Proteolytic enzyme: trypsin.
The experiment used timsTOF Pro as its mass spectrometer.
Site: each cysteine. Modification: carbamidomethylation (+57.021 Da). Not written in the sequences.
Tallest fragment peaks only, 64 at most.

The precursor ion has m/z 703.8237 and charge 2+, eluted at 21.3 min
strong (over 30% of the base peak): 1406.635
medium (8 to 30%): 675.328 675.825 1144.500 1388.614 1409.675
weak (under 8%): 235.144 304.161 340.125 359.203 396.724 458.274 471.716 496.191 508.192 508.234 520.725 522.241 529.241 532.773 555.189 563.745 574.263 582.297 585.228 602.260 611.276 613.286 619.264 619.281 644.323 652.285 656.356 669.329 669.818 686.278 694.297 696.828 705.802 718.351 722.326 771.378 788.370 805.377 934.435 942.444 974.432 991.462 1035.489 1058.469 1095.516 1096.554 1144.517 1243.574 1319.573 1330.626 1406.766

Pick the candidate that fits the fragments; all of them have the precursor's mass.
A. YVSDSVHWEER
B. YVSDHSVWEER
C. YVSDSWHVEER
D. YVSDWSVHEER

B, which is YVSDHSVWEER.

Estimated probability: 99%
Explained peaks: a2 (235.144) | y2 (304.161) | internal SDH (340.125) | y8-NH3++ (520.725) | y8++ (529.241) | y9-H2O++ (563.745) | a5 (574.263) | b5 (602.260) | y10-H2O++ (613.286) | y4 (619.281) | y5 (718.351) | b7 (788.370) | y6 (805.377) | y7 (942.444) | b8 (974.432) | y9 (1144.500) | y10 (1243.574) | precursor (1406.635)